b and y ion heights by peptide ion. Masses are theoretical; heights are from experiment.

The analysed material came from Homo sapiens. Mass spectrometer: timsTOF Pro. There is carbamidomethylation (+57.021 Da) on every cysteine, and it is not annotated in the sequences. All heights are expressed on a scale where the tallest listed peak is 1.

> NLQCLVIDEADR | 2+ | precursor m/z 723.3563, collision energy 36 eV
228.1343 0.463 b2
356.1928 0.029 b3
361.1830 0.254 y3
490.2256 0.292 y4
516.2235 0.365 b4
605.2526 0.295 y5
629.3076 0.511 b5
718.3366 1.000 y6
728.3760 0.194 b6
817.4050 0.171 y7
841.4600 0.292 b7
930.4891 0.556 y8
956.4870 0.260 b8
1090.5198 0.505 y9
1156.5667 0.279 b10
1218.5784 0.038 y10

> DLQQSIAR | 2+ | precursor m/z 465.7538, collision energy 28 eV
359.2401 0.854 y3
446.2722 0.582 y4
574.3307 0.668 y5
685.3515 0.721 b6
702.3893 1.000 y6

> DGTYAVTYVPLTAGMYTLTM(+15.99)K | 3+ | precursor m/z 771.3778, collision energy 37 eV
274.1034 0.638 b3
395.1959 0.557 y3
437.1667 0.470 b4
452.2194 0.919 y7(2+)
508.2038 0.429 b5
508.2799 0.396 y4
607.2722 0.712 b6
609.3276 0.456 y5
671.8409 1.000 y12(2+)
708.3199 0.530 b7
772.3909 0.295 y6
871.3832 0.456 b8
903.4315 0.154 y7
960.4529 0.638 y8
970.4517 0.121 b9
1031.4900 0.376 y9
1132.5377 0.470 y10
1342.6746 0.282 y12

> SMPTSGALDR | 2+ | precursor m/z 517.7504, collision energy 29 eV
290.1459 0.109 y2
403.2299 0.014 y3
474.2671 0.140 y4
531.2885 0.453 y5
618.3206 0.678 y6
719.3682 1.000 y7
816.4210 0.989 y8

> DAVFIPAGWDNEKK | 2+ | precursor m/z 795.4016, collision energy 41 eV
286.1397 0.280 b3
433.2082 0.256 b4
518.2933 0.440 y4
546.2922 0.333 b5
633.3203 0.290 y5
876.4210 0.333 y7
947.4581 0.237 y8
1044.5109 1.000 y9
1157.5950 0.324 y10
1315.5953 0.406 b12

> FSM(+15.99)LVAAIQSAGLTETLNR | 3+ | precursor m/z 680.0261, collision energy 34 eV
382.1431 1.000 b3
503.2936 0.644 y4
595.3122 0.909 y11(2+)
632.3362 0.561 y5
687.3728 0.576 y13(2+)
733.3839 0.659 y6
736.3698 0.068 b7
846.4680 0.682 y7
849.4539 0.424 b8
903.4894 0.629 y8
974.5266 0.470 y9
977.5125 0.629 b9
1061.5586 0.432 y10

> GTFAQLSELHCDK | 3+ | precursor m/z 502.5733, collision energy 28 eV
262.1397 0.411 y2
306.1448 0.209 b3
336.6603 0.280 y5(2+)
377.1819 0.204 b4
422.1704 0.312 y3
444.6976 0.266 y7(2+)
501.2397 0.459 y8(2+)
559.2293 0.839 y4
565.2690 0.459 y9(2+)
600.7875 0.470 y10(2+)
618.3246 0.177 b6
672.3134 0.319 y5
674.3217 0.255 y11(2+)
801.3560 0.454 y6
888.3880 1.000 y7
1001.4720 0.651 y8
1129.5306 0.101 y9
1200.5677 0.177 y10

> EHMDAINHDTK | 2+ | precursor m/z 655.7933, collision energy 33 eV
500.2463 0.563 y4
584.2133 0.563 b5
614.2892 0.701 y5
697.2974 0.623 b6
798.4105 0.341 y7
811.3403 0.353 b7
913.4374 1.000 y8
1044.4779 0.725 y9

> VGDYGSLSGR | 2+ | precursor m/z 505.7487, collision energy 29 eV
232.1404 0.108 y2
272.1241 0.136 b3
319.1725 0.143 y3
432.2565 0.205 y4
435.1874 0.087 b4
492.2089 0.041 b5
519.2885 0.388 y5
576.3100 1.000 y6
739.3734 0.603 y7
836.3785 0.026 b9
854.4003 0.233 y8
911.4218 0.771 y9

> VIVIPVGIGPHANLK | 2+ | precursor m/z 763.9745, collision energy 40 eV
213.1598 0.337 b2
312.2282 0.448 b3
425.3122 0.412 b4
522.3650 0.251 b5
678.4549 0.177 b7
736.4100 0.741 y7
849.4941 0.580 y8
906.5156 0.255 y9
1005.5840 0.317 y10
1102.6367 1.000 y11
1215.7208 0.222 y12
1314.7892 0.099 y13

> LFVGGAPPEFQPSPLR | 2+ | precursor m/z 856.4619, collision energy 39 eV
261.1598 0.597 b2
474.2711 0.693 b5
545.3082 1.000 b6
569.3406 0.535 y5
642.3610 0.763 b7
697.3992 0.623 y6
1015.5247 0.886 b10
1070.5629 0.404 y9
1167.6157 0.597 y10
1238.6528 0.500 y11
1295.6743 0.675 y12
1352.6957 0.386 y13
1451.7642 0.290 y14

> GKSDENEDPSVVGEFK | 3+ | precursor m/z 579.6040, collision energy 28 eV
294.1812 0.384 y2
380.6590 1.000 b7(2+)
423.2238 0.405 y3
431.7371 0.338 y8(2+)
480.2453 0.349 y4
489.2505 0.437 y9(2+)
517.2253 0.229 b5
530.2149 0.373 b10(2+)
579.3137 0.500 y5
678.3821 0.306 y6
765.4141 0.151 y7
862.4669 0.201 y8
875.3377 0.176 b8
1158.4910 0.243 b11

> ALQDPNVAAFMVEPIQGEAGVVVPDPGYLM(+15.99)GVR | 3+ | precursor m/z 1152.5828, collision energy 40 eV
313.1870 0.879 b3
560.7764 0.788 y10(2+)
610.3106 0.886 y11(2+)
709.3790 0.568 y13(2+)
866.4404 0.780 y17(2+)
880.4523 0.326 b9
908.4659 0.606 y8
930.4697 0.856 y18(2+)
1023.4928 0.356 y9
1120.5455 1.000 y10
1219.6140 0.432 y11
1257.6296 0.651 b12
1386.6722 0.553 b13